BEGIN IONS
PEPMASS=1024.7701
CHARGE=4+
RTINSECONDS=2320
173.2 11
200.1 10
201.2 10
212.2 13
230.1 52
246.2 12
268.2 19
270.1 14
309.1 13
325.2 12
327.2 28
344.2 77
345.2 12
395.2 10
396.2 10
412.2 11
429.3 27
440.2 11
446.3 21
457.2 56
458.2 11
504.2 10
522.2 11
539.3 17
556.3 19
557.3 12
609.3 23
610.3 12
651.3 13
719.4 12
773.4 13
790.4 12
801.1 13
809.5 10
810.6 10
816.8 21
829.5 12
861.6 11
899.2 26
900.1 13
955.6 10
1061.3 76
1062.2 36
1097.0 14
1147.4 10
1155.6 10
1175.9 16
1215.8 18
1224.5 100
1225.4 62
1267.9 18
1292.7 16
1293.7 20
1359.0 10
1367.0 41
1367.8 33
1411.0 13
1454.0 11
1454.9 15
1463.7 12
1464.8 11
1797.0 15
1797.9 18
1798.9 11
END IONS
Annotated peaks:
246.2 y2
446.3 y4
609.3 y5
809.5 y7
1292.7 y11
1463.7 y13
801.1 y14^2+
1797.0 y16
899.2 y16^2+
955.6 y17^2+
1061.3 y19^2+
1147.4 y21^2+
1175.9 y22^2+
1224.5 y23^2+
1267.9 y24^2+
1367.0 y26^2+
1454.0 y28^2+
230.1 b2
344.2 b3
457.2 b4
556.3 b5
719.4 b6
790.4 b7
327.2 b3-NH3
440.2 b4-NH3
773.4 b7-NH3
429.3 y4-NH3 or a4
539.3 b5-NH3 or b10^2+
458.2 b4 13C
610.3 y5 13C
1464.8 y13 13C
1797.9 y16 13C
Plausible peptides:
- DNNIVYASISLSSPTSPGTAPNLPVHGNPQEETVYSIVK - firm, 99%
Molecular formula: C180H283N47O62
Calculated mass: 4095.0437 Da
Precursor error: +1.9 ppm
Matched intensity: 62%
Cleavages seen: 22 of 38
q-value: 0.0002
Protein: Paired immunoglobulin-like type 2 receptor alpha (Pilra, Q2YFS3)
Observed mass: 4095.051 Da
Order not fixed by the main ion series: D1-N2, S8-L11, P14-T15, T19-A20, P21-N22, P24-V25, G27-N28, P29-E32, T33-V34, S36-I37, V38-K39

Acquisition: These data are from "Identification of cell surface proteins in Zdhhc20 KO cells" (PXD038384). Species of origin: Mus musculus. Experimental condition: material: pancreatic cancer cells; genotype: wild type (parental); extract: cell surface biotinylation enrichment. Digestion was done with trypsin. Fragmentation was carried out by HCD, with Orbitrap Fusion Lumos as the instrument. Fragment tolerance: 0.5 m/z.